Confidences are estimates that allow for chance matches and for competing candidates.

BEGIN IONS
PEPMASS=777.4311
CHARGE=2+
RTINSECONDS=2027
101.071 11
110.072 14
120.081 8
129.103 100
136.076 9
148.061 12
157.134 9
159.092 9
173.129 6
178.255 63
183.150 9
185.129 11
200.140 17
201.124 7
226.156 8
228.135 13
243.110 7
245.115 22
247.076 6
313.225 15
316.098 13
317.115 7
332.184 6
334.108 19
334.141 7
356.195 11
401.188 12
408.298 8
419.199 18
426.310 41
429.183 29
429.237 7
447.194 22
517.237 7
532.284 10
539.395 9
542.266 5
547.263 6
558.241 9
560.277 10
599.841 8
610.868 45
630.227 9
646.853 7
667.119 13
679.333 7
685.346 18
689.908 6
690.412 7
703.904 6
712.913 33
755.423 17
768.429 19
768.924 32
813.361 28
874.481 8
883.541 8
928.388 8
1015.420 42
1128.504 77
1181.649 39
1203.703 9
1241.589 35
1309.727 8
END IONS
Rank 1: LNQPARLTLGRWE
Confidence in the match: 0.99
Competing matches: none found
Formula: C69H112N22O19; Error: +0.2 ppm; Backbone bonds with an ion: 6 of 12; Source protein: Probable ATP-dependent RNA helicase DDX28 (DDX28, Q9NUL7)
Ion assignments:
ion	m/z
b11^2	610.868
y10-17	1181.649
p-17^2	768.924
p-18^2	768.429
a2	200.140
b2	228.135
y1	148.061
immonium Q	101.071
b3	356.195
b11-17	1203.703
immonium W	159.092
y10^2	599.841
y7	874.481
y2	334.141
b12^2	703.904
y4	547.263
b6-17^2	332.184

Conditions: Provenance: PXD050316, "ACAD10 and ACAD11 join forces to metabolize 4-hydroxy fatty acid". Sample organism: Homo sapiens. Sample details: material: cell lysate affinity pull-down; extract: anti-HA pull-down. The digesting enzyme was Glu-C. Fragmentation by HCD; spectra measured on Orbitrap Fusion Lumos.